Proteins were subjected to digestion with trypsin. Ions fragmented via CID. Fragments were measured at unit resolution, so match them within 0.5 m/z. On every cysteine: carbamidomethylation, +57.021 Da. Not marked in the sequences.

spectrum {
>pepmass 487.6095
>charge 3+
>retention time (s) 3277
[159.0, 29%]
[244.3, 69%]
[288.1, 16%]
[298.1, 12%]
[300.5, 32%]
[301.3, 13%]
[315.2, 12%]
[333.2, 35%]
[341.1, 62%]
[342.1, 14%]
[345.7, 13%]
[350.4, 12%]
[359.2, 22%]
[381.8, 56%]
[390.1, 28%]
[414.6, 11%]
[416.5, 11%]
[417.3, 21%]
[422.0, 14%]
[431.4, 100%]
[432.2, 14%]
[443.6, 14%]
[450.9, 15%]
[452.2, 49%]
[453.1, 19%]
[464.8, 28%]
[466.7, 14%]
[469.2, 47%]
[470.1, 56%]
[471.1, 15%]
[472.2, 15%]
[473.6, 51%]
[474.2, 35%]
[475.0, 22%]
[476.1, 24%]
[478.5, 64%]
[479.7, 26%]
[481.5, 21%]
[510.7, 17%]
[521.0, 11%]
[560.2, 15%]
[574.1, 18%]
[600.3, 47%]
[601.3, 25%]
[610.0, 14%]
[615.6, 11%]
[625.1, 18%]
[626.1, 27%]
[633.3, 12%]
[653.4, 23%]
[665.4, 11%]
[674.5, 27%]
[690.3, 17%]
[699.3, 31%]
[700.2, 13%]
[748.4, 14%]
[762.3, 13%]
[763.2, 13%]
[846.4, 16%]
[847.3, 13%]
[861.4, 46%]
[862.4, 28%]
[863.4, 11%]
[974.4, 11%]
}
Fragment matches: y2 +WK at 333.2, y3 +G at 390.1, y4++ +P at 244.3, y5 +L at 600.3, y5++ at 300.5, y6 +V at 699.3, y6++ at 350.4, y7++ +E at 414.6, y11++ at 674.5, b3 +LKV at 341.1, b4 +E at 470.1, b5 +Y at 633.3, b6 +E at 762.3, b6++ at 381.8, b7 +V at 861.4, b7++ at 431.4, b8 +L at 974.4, y2-H2O at 315.2, y4-H2O at 469.2, b4-H2O at 452.2, immonium W at 159.0, b4-H2O iso1 at 453.1, b4 iso1 at 471.1, y5 iso1 at 601.3, y6 iso1 at 700.2, b7 iso1 at 862.4
Candidate: LKVEYEVLPGWK (95%)
Modified residues: none
Formula: C71H109N15O18
Monoisotopic mass: 1459.8075 Da
Precursor mass error: -0.6 ppm
Intensity explained: 55%
Bond coverage: 9 of 11
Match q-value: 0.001
Residues whose order the peaks leave open: K2-V3, W11-K12